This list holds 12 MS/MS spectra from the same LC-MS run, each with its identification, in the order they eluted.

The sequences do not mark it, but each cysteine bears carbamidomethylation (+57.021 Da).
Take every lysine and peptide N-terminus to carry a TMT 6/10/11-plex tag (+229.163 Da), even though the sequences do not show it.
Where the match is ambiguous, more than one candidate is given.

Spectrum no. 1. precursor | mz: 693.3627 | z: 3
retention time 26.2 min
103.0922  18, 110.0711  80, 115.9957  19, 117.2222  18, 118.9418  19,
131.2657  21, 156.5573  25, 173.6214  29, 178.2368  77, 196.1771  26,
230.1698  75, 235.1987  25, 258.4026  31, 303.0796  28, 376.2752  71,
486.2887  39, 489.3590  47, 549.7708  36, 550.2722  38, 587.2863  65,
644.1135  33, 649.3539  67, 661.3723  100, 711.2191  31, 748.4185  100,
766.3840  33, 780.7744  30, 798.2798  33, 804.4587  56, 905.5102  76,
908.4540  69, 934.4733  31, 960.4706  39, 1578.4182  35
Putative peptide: GQAYVCHQTGEELK
Match confidence: high, 99%
Other candidates: nothing close
PTMs: only the fixed ones
Peak assignments:
110.0711: imm. H
230.1698: whole tag
376.2752: y1
486.2887: b3
489.3590: y2
587.2863: b8²⁺
649.3539: b4
748.4185: b5
804.4587: y5
905.5102: y6
908.4540: b6

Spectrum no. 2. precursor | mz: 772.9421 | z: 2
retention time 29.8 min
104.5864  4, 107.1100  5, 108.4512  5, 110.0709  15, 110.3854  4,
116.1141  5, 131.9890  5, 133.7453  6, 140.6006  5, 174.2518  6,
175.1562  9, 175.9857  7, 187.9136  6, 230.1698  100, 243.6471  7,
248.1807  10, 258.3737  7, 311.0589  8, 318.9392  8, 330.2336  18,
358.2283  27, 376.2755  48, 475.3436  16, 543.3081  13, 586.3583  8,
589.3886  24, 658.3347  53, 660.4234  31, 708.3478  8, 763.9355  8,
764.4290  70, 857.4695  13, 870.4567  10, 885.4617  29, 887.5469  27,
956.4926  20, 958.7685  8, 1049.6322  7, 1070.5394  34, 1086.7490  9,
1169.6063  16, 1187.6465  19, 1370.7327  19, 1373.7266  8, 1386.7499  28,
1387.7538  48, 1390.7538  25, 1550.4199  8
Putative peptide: QGQDNLANVK
Match confidence: high, 99%
Other candidates: nothing close
PTMs: only the fixed ones
Peak assignments:
230.1698: whole tag
330.2336: a1
358.2283: b1
376.2755: y1
475.3436: y2
543.3081: b3
589.3886: y3
658.3347: b4
660.4234: y4
763.9355: parent-H2O²⁺
764.4290: parent-NH3²⁺
857.4695: a6
885.4617: b6
887.5469: y6
956.4926: b7
1070.5394: b8
1169.6063: b9
1187.6465: y9

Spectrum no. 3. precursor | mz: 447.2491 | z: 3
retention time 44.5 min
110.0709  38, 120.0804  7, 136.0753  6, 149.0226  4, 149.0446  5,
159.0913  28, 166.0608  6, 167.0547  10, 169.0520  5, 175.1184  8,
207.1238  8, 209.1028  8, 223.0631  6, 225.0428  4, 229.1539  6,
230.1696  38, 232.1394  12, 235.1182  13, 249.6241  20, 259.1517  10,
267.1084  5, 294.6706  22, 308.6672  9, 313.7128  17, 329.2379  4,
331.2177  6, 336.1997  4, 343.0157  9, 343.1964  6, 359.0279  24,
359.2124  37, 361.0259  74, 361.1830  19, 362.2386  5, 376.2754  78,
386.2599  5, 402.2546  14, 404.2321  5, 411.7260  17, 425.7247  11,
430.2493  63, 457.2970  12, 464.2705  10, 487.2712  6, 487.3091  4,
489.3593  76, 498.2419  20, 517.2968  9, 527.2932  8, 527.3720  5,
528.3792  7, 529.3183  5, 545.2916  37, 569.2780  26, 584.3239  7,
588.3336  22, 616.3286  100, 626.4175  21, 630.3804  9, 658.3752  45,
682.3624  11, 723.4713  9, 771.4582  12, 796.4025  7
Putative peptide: EWLLAHEGR
Match confidence: high, 99%
Other candidates: nothing close
PTMs: only the fixed ones
Peak assignments:
110.0709: imm. H
159.0913: imm. W
175.1184: y1
230.1696: whole tag
232.1394: y2
249.6241: y4²⁺
331.2177: a1
359.2124: b1
361.1830: y3
498.2419: y4
517.2968: a2
545.2916: b2
569.2780: y5
630.3804: a3
658.3752: b3
682.3624: y6
771.4582: b4

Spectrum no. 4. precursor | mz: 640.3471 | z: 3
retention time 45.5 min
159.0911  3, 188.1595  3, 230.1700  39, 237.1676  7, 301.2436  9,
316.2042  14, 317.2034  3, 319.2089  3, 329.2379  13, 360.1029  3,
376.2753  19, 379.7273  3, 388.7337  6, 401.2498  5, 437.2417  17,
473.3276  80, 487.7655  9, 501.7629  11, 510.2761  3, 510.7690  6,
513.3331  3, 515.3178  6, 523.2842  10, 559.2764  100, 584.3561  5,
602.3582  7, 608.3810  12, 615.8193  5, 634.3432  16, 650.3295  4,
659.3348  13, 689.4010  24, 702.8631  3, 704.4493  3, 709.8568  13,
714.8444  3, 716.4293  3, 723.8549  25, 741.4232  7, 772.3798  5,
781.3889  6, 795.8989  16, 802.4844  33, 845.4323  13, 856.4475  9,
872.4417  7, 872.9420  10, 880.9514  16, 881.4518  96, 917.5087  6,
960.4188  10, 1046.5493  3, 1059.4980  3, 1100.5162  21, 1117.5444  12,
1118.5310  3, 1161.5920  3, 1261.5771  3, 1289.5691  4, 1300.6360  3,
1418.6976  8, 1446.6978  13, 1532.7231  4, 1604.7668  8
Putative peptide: VWSRDEDISEPK
Match confidence: high, 99%
Other candidates: nothing close
PTMs: only the fixed ones
Peak assignments:
159.0911: imm. W
230.1700: whole tag
237.1676: y2²⁺
301.2436: a1
329.2379: b1
360.1029: int(DED)
376.2753: y1
379.7273: b4²⁺
437.2417: b5²⁺
473.3276: y2
501.7629: b6²⁺
515.3178: b2
559.2764: b7²⁺
584.3561: y3-H2O
615.8193: b8²⁺
634.3432: parent-H2O³⁺
650.3295: b9-H2O²⁺
659.3348: b9²⁺
689.4010: y4
702.8631: y10²⁺
714.8444: b10-H2O²⁺
723.8549: b10²⁺
741.4232: b4-NH3
772.3798: b11²⁺
795.8989: y11²⁺
802.4844: y5
856.4475: b5-NH3
917.5087: y6
1046.5493: y7
1100.5162: b7-NH3
1117.5444: b7
1161.5920: y8
1300.6360: b9-NH3
1446.6978: b10

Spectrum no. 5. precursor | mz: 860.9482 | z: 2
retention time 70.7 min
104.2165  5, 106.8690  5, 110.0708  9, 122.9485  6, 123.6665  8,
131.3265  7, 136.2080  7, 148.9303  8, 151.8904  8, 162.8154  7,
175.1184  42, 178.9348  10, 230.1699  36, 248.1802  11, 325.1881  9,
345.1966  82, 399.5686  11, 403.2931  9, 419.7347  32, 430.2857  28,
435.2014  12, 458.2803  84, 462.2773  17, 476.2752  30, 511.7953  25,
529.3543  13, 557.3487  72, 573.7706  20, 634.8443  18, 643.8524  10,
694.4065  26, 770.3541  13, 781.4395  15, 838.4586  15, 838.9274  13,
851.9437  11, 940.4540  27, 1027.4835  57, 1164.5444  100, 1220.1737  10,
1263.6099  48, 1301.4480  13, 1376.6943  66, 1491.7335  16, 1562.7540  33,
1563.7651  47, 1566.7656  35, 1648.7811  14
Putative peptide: DIVHSGLAYTMER
Match confidence: high, 99%
Other candidates: nothing close
PTMs: only the fixed ones
Peak assignments:
110.0708: imm. H
175.1184: y1
230.1699: whole tag
345.1966: b1
419.7347: b6²⁺
430.2857: a2
435.2014: y3
458.2803: b2
476.2752: b7²⁺
511.7953: b8²⁺
529.3543: a3
557.3487: b3
573.7706: y10-H2O²⁺
634.8443: b10-H2O²⁺
643.8524: b10²⁺
694.4065: b4
770.3541: y6
781.4395: b5
838.4586: b6
851.9437: parent-H2O²⁺
940.4540: y8
1027.4835: y9
1164.5444: y10
1263.6099: y11
1376.6943: y12

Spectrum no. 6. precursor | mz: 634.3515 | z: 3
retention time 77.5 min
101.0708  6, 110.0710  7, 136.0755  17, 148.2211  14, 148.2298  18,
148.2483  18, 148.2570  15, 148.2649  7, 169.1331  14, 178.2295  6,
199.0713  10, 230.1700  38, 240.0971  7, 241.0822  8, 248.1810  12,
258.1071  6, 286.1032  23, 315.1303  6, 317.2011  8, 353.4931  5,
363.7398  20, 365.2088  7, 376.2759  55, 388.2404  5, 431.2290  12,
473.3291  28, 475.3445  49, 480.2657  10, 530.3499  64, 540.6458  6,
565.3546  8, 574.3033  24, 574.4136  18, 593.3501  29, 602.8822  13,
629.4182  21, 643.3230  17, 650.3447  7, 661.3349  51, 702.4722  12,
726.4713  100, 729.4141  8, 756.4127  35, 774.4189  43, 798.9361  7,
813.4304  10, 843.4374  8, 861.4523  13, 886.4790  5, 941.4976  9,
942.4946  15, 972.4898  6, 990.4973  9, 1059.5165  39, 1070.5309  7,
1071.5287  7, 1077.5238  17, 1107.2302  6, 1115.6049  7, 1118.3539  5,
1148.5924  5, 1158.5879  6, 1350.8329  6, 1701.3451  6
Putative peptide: SYLYGQEEQVVK
Match confidence: high, 99%
Other candidates: nothing close
PTMs: only the fixed ones
Peak assignments:
101.0708: imm. Q
136.0755: imm. Y
230.1700: whole tag
315.1303: int(GQE)
317.2011: b1
376.2759: y1
475.3445: y2
480.2657: b2
565.3546: a3
574.4136: y3
593.3501: b3
702.4722: y4
756.4127: b4
813.4304: b5
941.4976: b6
1070.5309: b7
1071.5287: b7 M+1

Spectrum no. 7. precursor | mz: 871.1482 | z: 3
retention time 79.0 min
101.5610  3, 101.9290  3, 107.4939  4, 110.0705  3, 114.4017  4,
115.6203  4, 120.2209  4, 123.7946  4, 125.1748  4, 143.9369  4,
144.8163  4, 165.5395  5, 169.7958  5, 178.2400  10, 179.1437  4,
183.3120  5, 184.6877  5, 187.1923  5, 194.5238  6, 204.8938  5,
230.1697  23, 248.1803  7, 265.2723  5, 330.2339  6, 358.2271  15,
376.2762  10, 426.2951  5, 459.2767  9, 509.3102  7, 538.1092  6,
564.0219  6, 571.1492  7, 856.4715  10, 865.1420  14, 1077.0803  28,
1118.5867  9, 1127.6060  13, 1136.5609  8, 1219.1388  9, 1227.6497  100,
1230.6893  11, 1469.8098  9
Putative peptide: QTPVEMARPAAPLLNSSNEK
Match confidence: fairly high, 90%
Other candidates: nothing close
PTMs: only the fixed ones
Peak assignments:
230.1697: whole tag
330.2339: a1
358.2271: b1
376.2762: y1
459.2767: b2
865.1420: parent-H2O³⁺
1077.0803: y18²⁺
1118.5867: b19²⁺
1127.6060: y19²⁺
1230.6893: y9
1469.8098: y12

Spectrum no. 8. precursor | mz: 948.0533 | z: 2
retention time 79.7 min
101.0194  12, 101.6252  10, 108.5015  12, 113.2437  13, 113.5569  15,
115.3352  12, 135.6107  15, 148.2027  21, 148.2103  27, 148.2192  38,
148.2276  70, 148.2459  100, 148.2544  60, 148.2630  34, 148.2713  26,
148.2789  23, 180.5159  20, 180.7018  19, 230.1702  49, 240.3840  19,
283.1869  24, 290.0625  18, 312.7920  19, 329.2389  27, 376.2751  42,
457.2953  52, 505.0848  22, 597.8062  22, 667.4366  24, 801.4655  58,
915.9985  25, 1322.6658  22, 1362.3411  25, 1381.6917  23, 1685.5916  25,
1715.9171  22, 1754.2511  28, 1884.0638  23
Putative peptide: VQPLVEAQPNVDK
Match confidence: fairly high, 90%
Other candidates: nothing close
PTMs: only the fixed ones
Peak assignments:
230.1702: whole tag
329.2389: b1
376.2751: y1
457.2953: b2
667.4366: b4
801.4655: y5

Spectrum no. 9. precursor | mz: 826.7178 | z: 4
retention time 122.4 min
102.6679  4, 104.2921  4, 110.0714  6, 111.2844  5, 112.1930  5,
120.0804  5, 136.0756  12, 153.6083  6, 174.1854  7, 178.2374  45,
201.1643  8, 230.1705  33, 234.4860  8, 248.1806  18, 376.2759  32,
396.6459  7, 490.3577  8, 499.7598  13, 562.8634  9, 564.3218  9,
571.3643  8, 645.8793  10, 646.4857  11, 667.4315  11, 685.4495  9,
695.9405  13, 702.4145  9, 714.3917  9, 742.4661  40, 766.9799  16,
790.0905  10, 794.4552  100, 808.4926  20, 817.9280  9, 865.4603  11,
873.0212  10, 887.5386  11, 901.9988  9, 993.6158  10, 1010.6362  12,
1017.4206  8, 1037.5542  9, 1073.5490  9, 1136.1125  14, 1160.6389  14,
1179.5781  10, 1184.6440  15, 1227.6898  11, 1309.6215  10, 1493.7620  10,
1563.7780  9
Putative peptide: LTAGLGPPPPDGEAGPDAAGPLLPGRPQVK
Match confidence: fairly high, 90%
Other candidates: nothing close
PTMs: only the fixed ones
Peak assignments:
230.1705: whole tag
376.2759: y1
667.4315: y10²⁺
685.4495: b5
695.9405: y11²⁺
742.4661: b6
766.9799: y13²⁺
790.0905: y22³⁺
873.0212: y15²⁺
993.6158: y7-NH3
1010.6362: y7
1136.1125: y21²⁺
1184.6440: y22²⁺
1227.6898: b11-H2O

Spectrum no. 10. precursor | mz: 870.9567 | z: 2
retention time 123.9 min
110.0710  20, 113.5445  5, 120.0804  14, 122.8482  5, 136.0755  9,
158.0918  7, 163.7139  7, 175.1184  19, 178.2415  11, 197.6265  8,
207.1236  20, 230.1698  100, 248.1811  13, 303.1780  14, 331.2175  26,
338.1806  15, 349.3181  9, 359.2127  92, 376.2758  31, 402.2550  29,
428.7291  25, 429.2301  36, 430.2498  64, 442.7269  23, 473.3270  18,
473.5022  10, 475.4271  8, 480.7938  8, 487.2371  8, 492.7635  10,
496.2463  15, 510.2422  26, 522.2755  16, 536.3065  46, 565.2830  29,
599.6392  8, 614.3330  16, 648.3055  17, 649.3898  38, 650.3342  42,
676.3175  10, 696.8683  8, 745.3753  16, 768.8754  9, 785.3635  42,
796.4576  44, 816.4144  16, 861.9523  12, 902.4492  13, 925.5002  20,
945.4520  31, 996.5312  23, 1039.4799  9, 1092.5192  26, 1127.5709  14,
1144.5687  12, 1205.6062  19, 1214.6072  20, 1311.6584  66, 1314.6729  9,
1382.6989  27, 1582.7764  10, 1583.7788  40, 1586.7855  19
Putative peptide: EAPSMAEFLCK
Match confidence: high, 99%
Other candidates: nothing close
PTMs: only the fixed ones
Peak assignments:
120.0804: imm. F
230.1698: whole tag
331.2175: a1
359.2127: b1
376.2758: y1
402.2550: a2
430.2498: b2
536.3065: y2
614.3330: b4
649.3898: y3
745.3753: b5
796.4576: y4
816.4144: b6
861.9523: parent-H2O²⁺
925.5002: y5
945.4520: b7
996.5312: y6
1092.5192: b8
1127.5709: y7
1205.6062: b9
1214.6072: y8
1311.6584: y9
1382.6989: y10

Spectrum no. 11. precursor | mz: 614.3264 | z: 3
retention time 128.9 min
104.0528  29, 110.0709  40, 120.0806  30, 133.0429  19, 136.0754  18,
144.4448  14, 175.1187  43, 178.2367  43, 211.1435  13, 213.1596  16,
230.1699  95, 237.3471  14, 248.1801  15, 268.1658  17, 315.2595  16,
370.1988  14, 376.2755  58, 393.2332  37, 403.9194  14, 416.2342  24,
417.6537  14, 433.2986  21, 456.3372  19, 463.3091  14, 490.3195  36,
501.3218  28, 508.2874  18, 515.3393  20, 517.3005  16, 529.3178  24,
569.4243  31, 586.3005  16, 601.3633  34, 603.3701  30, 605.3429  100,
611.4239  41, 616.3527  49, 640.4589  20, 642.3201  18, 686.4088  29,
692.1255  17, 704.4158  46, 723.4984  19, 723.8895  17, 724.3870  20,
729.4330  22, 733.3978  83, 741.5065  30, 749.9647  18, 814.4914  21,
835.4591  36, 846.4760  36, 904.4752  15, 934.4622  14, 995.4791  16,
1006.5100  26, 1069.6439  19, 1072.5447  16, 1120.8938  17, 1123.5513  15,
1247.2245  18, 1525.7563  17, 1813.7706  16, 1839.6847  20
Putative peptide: YPITMCLGAPAVYR
Match confidence: high, 99%
Other candidates: nothing close
PTMs: only the fixed ones
Peak assignments:
104.0528: imm. M
133.0429: imm. C(cam)
136.0754: imm. Y
175.1187: y1
230.1699: whole tag
268.1658: int(PAV)
393.2332: b1
508.2874: y4
603.3701: b3
605.3429: y5
686.4088: b4-H2O
704.4158: b4
733.3978: y7
835.4591: b5
846.4760: y8
995.4791: b6
1006.5100: y9

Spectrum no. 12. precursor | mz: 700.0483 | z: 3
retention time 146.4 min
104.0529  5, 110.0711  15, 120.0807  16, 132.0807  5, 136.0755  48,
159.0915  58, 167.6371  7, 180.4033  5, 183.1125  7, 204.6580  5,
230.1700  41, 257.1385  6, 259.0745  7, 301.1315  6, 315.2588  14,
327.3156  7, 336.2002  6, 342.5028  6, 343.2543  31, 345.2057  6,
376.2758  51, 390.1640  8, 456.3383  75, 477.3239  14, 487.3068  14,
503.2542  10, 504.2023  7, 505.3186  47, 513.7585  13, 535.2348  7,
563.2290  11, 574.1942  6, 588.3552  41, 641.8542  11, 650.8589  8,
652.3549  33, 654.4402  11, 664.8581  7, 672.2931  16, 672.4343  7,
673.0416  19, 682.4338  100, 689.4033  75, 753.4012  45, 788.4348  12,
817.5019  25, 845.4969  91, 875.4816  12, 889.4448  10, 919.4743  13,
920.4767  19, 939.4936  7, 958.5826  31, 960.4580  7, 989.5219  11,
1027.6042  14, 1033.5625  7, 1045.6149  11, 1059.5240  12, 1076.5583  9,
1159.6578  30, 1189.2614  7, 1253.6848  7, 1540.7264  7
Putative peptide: ILPEYLSNWTM(+15.99)EK
Match confidence: high, 99%
Other candidates: nothing close
PTMs: oxidation on M11
Peak assignments:
104.0529: imm. M
136.0755: imm. Y
159.0915: imm. W
230.1700: whole tag
301.1315: int(NW)
315.2588: a1
343.2543: b1
376.2758: y1
390.1640: int(PEY)
456.3383: b2
487.3068: y2-H2O
503.2542: int(LPEY)
505.3186: y2
588.3552: y3-CH4SO
652.3549: y3
654.4402: a4
682.4338: b4
689.4033: y4-CH4SO
753.4012: y4
817.5019: a5
845.4969: b5
875.4816: y5-CH4SO
958.5826: b6
989.5219: y6-CH4SO
1027.6042: b7-H2O
1045.6149: b7
1076.5583: y7-CH4SO
1159.6578: b8

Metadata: Sampled organism(s): Felis catus. The study profiles metabolic reprogramming in the kidneys of domestic cats with spontaneous chronic kidney disease, comparing healthy controls, early-stage (IRIS 1/2) and late-stage (IRIS 3/4) CKD. Renal cortex and medulla proteomes were measured with TMT 6-plex multiplexing, with pooled reference channels in every set, alongside serum metabolomics and tissue RNA-seq. Recorded for this sample: material: kidney medulla. Enzyme used for proteolysis: trypsin. Measured on Orbitrap Fusion Lumos.